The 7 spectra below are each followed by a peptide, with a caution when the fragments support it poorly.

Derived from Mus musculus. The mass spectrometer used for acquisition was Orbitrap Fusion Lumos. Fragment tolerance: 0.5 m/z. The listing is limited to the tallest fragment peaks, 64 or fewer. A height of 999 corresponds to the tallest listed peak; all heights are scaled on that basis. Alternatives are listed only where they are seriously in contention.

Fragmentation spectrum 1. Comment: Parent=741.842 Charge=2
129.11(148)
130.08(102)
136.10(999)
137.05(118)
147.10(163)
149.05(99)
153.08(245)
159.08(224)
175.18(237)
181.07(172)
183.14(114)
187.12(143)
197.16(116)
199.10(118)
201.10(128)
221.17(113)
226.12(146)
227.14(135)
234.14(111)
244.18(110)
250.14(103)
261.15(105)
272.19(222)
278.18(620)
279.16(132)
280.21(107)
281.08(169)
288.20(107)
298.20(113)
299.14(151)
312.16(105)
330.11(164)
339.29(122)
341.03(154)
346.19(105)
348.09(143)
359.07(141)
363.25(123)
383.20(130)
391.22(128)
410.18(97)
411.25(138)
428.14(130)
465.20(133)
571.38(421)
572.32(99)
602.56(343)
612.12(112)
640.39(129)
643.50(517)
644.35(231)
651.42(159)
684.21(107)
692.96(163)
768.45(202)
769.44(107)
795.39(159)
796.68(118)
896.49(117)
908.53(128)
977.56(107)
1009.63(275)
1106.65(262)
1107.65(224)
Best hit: T(ph)PPLQQS(ph)PSVIR - high
Elemental formula: C58H101N17O24P2 | Calculated monoisotopic mass: 1481.6681 Da | Species: Mus musculus | Residues the ladder does not order: P2-S7, P8-V10
Fragment matches:
129.11(148) "?"
130.08(102) "?"
136.10(999) "?"
137.05(118) "?"
147.10(163) "?"
149.05(99) "?"
153.08(245) "?"
159.08(224) "?"
175.18(237) "y1+"
181.07(172) "b2-H3PO4+"
183.14(114) "?"
187.12(143) "?"
197.16(116) "?"
199.10(118) "?"
201.10(128) "?"
221.17(113) "?"
226.12(146) "?"
227.14(135) "?"
234.14(111) "?"
244.18(110) "?"
250.14(103) "?"
261.15(105) "b2-H2O+"
272.19(222) "?"
278.18(620) "b3-H3PO4+"
279.16(132) "?"
280.21(107) "?"
281.08(169) "?"
288.20(107) "y2+"
298.20(113) "?"
299.14(151) "?"
312.16(105) "?"
330.11(164) "?"
339.29(122) "?"
341.03(154) "?"
346.19(105) "?"
348.09(143) "a3+"
359.07(141) "?"
363.25(123) "?"
383.20(130) "?"
391.22(128) "b4-H3PO4+"
410.18(97) "?"
411.25(138) "?"
428.14(130) "?"
465.20(133) "?"
571.38(421) "y5+"
572.32(99) "y5+ 13C"
602.56(343) "y11-H3PO4++"
612.12(112) "?"
640.39(129) "y6-H3PO4+"
643.50(517) "?"
644.35(231) "?"
651.42(159) "y11++"
684.21(107) "?"
692.96(163) "precursor-H3PO4++"
768.45(202) "y7-H3PO4+"
769.44(107) "y7-H3PO4+ 13C"
795.39(159) "?"
796.68(118) "?"
896.49(117) "y8-H3PO4+"
908.53(128) "?"
977.56(107) "?"
1009.63(275) "y9-H3PO4+ or b8+"
1106.65(262) "y10-H3PO4+"
1107.65(224) "?"

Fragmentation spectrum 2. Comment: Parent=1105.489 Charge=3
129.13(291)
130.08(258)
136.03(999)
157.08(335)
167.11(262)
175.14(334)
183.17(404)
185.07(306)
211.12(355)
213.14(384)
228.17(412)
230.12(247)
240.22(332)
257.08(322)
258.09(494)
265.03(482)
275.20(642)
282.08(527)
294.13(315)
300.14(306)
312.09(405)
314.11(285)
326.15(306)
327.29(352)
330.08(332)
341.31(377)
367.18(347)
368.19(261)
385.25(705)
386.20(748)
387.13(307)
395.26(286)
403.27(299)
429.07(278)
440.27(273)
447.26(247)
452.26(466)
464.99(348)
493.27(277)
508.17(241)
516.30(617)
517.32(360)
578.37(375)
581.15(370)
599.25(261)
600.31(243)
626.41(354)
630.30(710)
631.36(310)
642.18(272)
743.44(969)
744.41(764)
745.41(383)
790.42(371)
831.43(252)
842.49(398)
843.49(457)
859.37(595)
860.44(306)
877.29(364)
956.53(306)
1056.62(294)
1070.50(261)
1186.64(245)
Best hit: SPDLGEYDPLTQADSDES(ph)EDDLVLNLQQK - low; SPDLGEYDPLTQADS(ph)DESEDDLVLNLQQK - very low; SPDLGEYDPLT(ph)QADSDESEDDLVLNLQQK - very low
The site of the modification is ambiguous.
Species: Mus musculus
Fragment matches (first sequence):
129.13(291) "y1-H2O+"
130.08(258) "?"
136.03(999) "immonium Y"
157.08(335) "a2+"
167.11(262) "b2-H2O+"
175.14(334) "?"
183.17(404) "?"
185.07(306) "b2+"
211.12(355) "?"
213.14(384) "?"
228.17(412) "?"
230.12(247) "?"
240.22(332) "?"
257.08(322) "?"
258.09(494) "?"
265.03(482) "?"
275.20(642) "y2+"
282.08(527) "b3-H2O+"
294.13(315) "?"
300.14(306) "b3+"
312.09(405) "?"
314.11(285) "?"
326.15(306) "?"
327.29(352) "?"
330.08(332) "?"
341.31(377) "?"
367.18(347) "?"
368.19(261) "?"
385.25(705) "y3-H2O+"
386.20(748) "?"
387.13(307) "?"
395.26(286) "b4-H2O+"
403.27(299) "y3+"
429.07(278) "?"
440.27(273) "?"
447.26(247) "?"
452.26(466) "?"
464.99(348) "?"
493.27(277) "?"
508.17(241) "?"
516.30(617) "y4+"
517.32(360) "?"
578.37(375) "?"
581.15(370) "?"
599.25(261) "b6+"
600.31(243) "?"
626.41(354) "?"
630.30(710) "y5+"
631.36(310) "y5+ 13C"
642.18(272) "?"
743.44(969) "y6+"
744.41(764) "?"
745.41(383) "?"
790.42(371) "?"
831.43(252) "?"
842.49(398) "y7+"
843.49(457) "?"
859.37(595) "b8-H2O+"
860.44(306) "b8-H2O+ 13C"
877.29(364) "b8+"
956.53(306) "?"
1056.62(294) "b19-H2O++"
1070.50(261) "y9+ or b10-NH3+"
1186.64(245) "?"

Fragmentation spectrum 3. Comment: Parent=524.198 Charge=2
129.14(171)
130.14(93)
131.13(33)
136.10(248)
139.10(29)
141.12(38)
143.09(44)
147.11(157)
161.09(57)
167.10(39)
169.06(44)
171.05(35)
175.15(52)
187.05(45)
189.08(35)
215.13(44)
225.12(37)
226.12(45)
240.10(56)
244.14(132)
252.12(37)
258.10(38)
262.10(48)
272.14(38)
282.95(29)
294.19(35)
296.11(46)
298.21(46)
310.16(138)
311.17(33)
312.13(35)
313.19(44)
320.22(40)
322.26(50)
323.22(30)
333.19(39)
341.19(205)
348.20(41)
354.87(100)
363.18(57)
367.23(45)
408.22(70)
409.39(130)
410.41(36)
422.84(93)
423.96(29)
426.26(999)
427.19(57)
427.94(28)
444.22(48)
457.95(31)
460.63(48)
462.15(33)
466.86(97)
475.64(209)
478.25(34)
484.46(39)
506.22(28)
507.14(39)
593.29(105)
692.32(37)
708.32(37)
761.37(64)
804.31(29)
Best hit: STS(ph)VDDTDK - moderate; S(ph)TSVDDTDK - very low; ST(ph)SVDDTDK - very low
The site of the modification is ambiguous.
Species: Mus musculus
Fragment matches (first sequence):
129.14(171) "y1-H2O+"
130.14(93) "?"
131.13(33) "?"
136.10(248) "?"
139.10(29) "?"
141.12(38) "?"
143.09(44) "?"
147.11(157) "y1+"
161.09(57) "a2+"
167.10(39) "?"
169.06(44) "?"
171.05(35) "b2-H2O+"
175.15(52) "?"
187.05(45) "?"
189.08(35) "b2+"
215.13(44) "?"
225.12(37) "?"
226.12(45) "?"
240.10(56) "?"
244.14(132) "y2-H2O+"
252.12(37) "?"
258.10(38) "b3-H3PO4+"
262.10(48) "y2+"
272.14(38) "?"
282.95(29) "?"
294.19(35) "?"
296.11(46) "?"
298.21(46) "?"
310.16(138) "?"
311.17(33) "?"
312.13(35) "?"
313.19(44) "?"
320.22(40) "?"
322.26(50) "?"
323.22(30) "?"
333.19(39) "?"
341.19(205) "?"
348.20(41) "?"
354.87(100) "?"
363.18(57) "y3+"
367.23(45) "?"
408.22(70) "?"
409.39(130) "?"
410.41(36) "?"
422.84(93) "?"
423.96(29) "?"
426.26(999) "?"
427.19(57) "?"
427.94(28) "?"
444.22(48) "?"
457.95(31) "?"
460.63(48) "?"
462.15(33) "?"
466.86(97) "?"
475.64(209) "precursor-H3PO4++"
478.25(34) "y4+"
484.46(39) "?"
506.22(28) "?"
507.14(39) "?"
593.29(105) "y5+"
692.32(37) "y6+"
708.32(37) "?"
761.37(64) "y7-H3PO4+"
804.31(29) "?"

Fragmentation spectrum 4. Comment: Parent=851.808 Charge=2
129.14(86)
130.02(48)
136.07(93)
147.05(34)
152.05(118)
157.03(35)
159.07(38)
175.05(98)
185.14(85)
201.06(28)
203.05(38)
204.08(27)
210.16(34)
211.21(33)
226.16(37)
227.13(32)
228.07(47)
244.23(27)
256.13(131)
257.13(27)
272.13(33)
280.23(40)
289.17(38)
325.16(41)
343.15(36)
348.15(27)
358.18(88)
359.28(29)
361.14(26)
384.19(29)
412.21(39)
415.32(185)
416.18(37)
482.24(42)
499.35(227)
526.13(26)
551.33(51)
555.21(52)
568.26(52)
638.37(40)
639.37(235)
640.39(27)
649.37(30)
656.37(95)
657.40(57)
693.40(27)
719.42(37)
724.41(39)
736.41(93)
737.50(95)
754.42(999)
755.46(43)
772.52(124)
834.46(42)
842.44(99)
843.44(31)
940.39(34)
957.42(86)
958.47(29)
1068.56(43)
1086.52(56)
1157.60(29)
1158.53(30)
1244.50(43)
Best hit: DSASSAEDGEGS(ph)DGPGGK - very high
Elemental formula: C61H96N19O36P | Calculated monoisotopic mass: 1701.6003 Da | Species: Mus musculus | Residues the ladder does not order: D1-S2, A3-S4, S5-D8, G9-E10, G11-D13, P15-G17
Fragment matches:
129.14(86) "y1-H2O+"
130.02(48) "?"
136.07(93) "?"
147.05(34) "y1+"
152.05(118) "?"
157.03(35) "?"
159.07(38) "?"
175.05(98) "a2+"
185.14(85) "b2-H2O+"
201.06(28) "?"
203.05(38) "b2+"
204.08(27) "?"
210.16(34) "?"
211.21(33) "?"
226.16(37) "?"
227.13(32) "?"
228.07(47) "?"
244.23(27) "y3-NH3+"
256.13(131) "b3-H2O+"
257.13(27) "?"
272.13(33) "?"
280.23(40) "?"
289.17(38) "?"
325.16(41) "?"
343.15(36) "b4-H2O+"
348.15(27) "?"
358.18(88) "y4+"
359.28(29) "y4+ 13C"
361.14(26) "b4+"
384.19(29) "?"
412.21(39) "?"
415.32(185) "y5+"
416.18(37) "y5+ 13C"
482.24(42) "?"
499.35(227) "?"
526.13(26) "?"
551.33(51) "?"
555.21(52) "?"
568.26(52) "?"
638.37(40) "?"
639.37(235) "?"
640.39(27) "?"
649.37(30) "?"
656.37(95) "y8-H3PO4+"
657.40(57) "?"
693.40(27) "?"
719.42(37) "?"
724.41(39) "?"
736.41(93) "y8-H2O+"
737.50(95) "y8-NH3+"
754.42(999) "y8+"
755.46(43) "y8+ 13C"
772.52(124) "?"
834.46(42) "?"
842.44(99) "y10-H3PO4+"
843.44(31) "y10-H3PO4+ 13C"
940.39(34) "y10+"
957.42(86) "y11-H3PO4+"
958.47(29) "y11-H3PO4+ 13C"
1068.56(43) "?"
1086.52(56) "y12-H3PO4+"
1157.60(29) "y13-H3PO4+"
1158.53(30) "?"
1244.50(43) "y14-H3PO4+"

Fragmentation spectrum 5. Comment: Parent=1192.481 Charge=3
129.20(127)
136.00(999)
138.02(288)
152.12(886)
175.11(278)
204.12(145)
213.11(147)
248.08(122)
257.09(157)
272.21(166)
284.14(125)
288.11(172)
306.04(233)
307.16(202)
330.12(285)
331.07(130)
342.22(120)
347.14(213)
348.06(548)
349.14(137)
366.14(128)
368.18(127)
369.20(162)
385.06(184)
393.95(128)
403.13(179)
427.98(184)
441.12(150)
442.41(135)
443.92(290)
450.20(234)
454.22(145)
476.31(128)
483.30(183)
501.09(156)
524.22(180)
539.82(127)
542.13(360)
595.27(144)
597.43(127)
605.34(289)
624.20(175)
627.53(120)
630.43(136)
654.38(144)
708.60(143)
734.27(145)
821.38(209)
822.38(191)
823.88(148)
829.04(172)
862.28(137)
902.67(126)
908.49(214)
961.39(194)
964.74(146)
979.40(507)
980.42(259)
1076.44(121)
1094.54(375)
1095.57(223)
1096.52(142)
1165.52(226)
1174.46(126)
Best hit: unassigned

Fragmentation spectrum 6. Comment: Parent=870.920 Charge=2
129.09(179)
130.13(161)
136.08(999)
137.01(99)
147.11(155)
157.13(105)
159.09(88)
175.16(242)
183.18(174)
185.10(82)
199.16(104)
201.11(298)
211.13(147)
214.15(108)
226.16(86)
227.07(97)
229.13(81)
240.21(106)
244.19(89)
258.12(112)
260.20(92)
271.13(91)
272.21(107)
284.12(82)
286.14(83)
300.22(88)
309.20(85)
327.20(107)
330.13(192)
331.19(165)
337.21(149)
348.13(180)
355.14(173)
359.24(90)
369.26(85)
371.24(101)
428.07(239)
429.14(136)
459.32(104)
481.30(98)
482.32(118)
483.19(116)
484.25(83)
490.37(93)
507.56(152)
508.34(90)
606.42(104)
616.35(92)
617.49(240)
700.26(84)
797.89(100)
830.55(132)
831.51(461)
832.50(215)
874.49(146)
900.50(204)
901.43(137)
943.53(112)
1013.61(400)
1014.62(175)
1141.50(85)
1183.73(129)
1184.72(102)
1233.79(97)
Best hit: EVGSSGLLS(ph)PQFQGVR - very high
Elemental formula: C72H118N21O27P | Calculated monoisotopic mass: 1739.8244 Da | Species: Mus musculus | Residues the ladder does not order: E1-V2, S4-S9, P10-Q11, Q13-V15
Fragment matches:
129.09(179) "?"
130.13(161) "?"
136.08(999) "?"
137.01(99) "?"
147.11(155) "?"
157.13(105) "y1-H2O+"
159.09(88) "?"
175.16(242) "y1+"
183.18(174) "?"
185.10(82) "?"
199.16(104) "?"
201.11(298) "a2+"
211.13(147) "b2-H2O+"
214.15(108) "?"
226.16(86) "?"
227.07(97) "?"
229.13(81) "b2+"
240.21(106) "?"
244.19(89) "?"
258.12(112) "a3+"
260.20(92) "?"
271.13(91) "?"
272.21(107) "?"
284.12(82) "?"
286.14(83) "b3+"
300.22(88) "?"
309.20(85) "?"
327.20(107) "?"
330.13(192) "?"
331.19(165) "?"
337.21(149) "?"
348.13(180) "?"
355.14(173) "b4-H2O+"
359.24(90) "?"
369.26(85) "?"
371.24(101) "?"
428.07(239) "?"
429.14(136) "?"
459.32(104) "y4+"
481.30(98) "?"
482.32(118) "?"
483.19(116) "?"
484.25(83) "?"
490.37(93) "?"
507.56(152) "?"
508.34(90) "?"
606.42(104) "y5+"
616.35(92) "?"
617.49(240) "?"
700.26(84) "?"
797.89(100) "?"
830.55(132) "?"
831.51(461) "y7+"
832.50(215) "y7+ 13C"
874.49(146) "?"
900.50(204) "y8-H3PO4+"
901.43(137) "y8-H3PO4+ 13C"
943.53(112) "?"
1013.61(400) "y9-H3PO4+"
1014.62(175) "y9-H3PO4+ 13C"
1141.50(85) "?"
1183.73(129) "y11-H3PO4+"
1184.72(102) "?"
1233.79(97) "?"

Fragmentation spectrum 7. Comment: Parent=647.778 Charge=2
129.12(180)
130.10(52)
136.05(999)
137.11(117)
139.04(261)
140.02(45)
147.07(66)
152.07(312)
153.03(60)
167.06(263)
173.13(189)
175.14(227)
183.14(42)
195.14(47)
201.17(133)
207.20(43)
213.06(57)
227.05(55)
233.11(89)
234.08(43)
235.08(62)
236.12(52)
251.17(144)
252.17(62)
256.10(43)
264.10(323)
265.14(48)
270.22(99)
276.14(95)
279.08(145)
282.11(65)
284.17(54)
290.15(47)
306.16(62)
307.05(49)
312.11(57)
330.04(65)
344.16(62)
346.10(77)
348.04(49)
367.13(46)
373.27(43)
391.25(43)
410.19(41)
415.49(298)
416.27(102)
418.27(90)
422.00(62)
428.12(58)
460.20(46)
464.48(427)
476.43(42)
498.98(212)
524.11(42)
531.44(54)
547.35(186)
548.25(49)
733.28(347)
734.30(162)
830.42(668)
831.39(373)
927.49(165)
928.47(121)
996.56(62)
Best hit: SLS(ph)PPWEQDR - very high
Elemental formula: C53H80N15O21P | Calculated monoisotopic mass: 1293.5391 Da | Species: Mus musculus | Residues the ladder does not order: S1-L2
Fragment matches:
129.12(180) "?"
130.10(52) "?"
136.05(999) "?"
137.11(117) "?"
139.04(261) "?"
140.02(45) "?"
147.07(66) "?"
152.07(312) "?"
153.03(60) "?"
167.06(263) "?"
173.13(189) "a2+"
175.14(227) "y1+"
183.14(42) "b2-H2O+"
195.14(47) "?"
201.17(133) "b2+"
207.20(43) "?"
213.06(57) "?"
227.05(55) "?"
233.11(89) "?"
234.08(43) "?"
235.08(62) "?"
236.12(52) "?"
251.17(144) "?"
252.17(62) "?"
256.10(43) "?"
264.10(323) "?"
265.14(48) "?"
270.22(99) "b3-H3PO4+"
276.14(95) "?"
279.08(145) "?"
282.11(65) "?"
284.17(54) "?"
290.15(47) "y2+"
306.16(62) "?"
307.05(49) "?"
312.11(57) "?"
330.04(65) "?"
344.16(62) "?"
346.10(77) "?"
348.04(49) "?"
367.13(46) "?"
373.27(43) "?"
391.25(43) "?"
410.19(41) "?"
415.49(298) "?"
416.27(102) "?"
418.27(90) "y3+"
422.00(62) "?"
428.12(58) "?"
460.20(46) "?"
464.48(427) "y7++"
476.43(42) "?"
498.98(212) "y8-H3PO4++"
524.11(42) "?"
531.44(54) "?"
547.35(186) "y4+"
548.25(49) "y4+ 13C"
733.28(347) "y5+"
734.30(162) "y5+ 13C"
830.42(668) "y6+"
831.39(373) "y6+ 13C"
927.49(165) "y7+"
928.47(121) "y7+ 13C"
996.56(62) "y8-H3PO4+"